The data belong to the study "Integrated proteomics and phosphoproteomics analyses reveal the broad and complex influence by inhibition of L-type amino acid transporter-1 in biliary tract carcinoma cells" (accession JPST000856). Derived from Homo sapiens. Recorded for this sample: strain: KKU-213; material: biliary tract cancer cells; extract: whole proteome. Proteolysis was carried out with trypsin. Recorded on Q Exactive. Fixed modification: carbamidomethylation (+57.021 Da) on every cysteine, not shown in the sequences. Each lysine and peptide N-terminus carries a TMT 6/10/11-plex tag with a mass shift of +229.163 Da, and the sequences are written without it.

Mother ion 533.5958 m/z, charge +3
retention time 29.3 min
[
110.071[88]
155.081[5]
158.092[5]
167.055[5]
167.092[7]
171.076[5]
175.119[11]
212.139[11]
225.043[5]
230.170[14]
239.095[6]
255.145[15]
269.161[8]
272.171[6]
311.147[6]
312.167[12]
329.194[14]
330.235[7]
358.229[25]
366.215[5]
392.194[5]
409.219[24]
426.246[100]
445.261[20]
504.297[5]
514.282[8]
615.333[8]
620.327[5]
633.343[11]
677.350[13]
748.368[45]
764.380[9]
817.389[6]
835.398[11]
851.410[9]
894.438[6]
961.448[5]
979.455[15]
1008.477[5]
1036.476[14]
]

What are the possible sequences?
QSSTDSSGGHPGPR
Match confidence: 99%

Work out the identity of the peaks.
426.246 y4
110.071 H immonium
748.368 b5
358.229 b1
409.219 y4-NH3
445.261 b2
255.145 y2-NH3
979.455 b8
329.194 y3
230.170 intact tag
1036.476 b9
677.350 y7
312.167 y3-NH3
835.398 b6
175.119 y1
633.343 b4
851.410 y9
764.380 y8
514.282 b3-H2O
615.333 b4-H2O
330.235 a1
272.171 y2
817.389 b6-H2O
620.327 y6
504.297 a3
961.448 b8-H2O
155.081 int(PG)
1008.477 a9
158.092 y1-NH3

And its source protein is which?
WW domain-containing transcription regulator protein 1 (WWTR1, Q9GZV5), residues 64 to 77.

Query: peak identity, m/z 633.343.
m/z: 633.343 | Ion: b4 | Description: the first 4 residues (QSST), charge 1+

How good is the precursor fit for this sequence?
+0.5 ppm, based on a calculated m/z of 533.5955.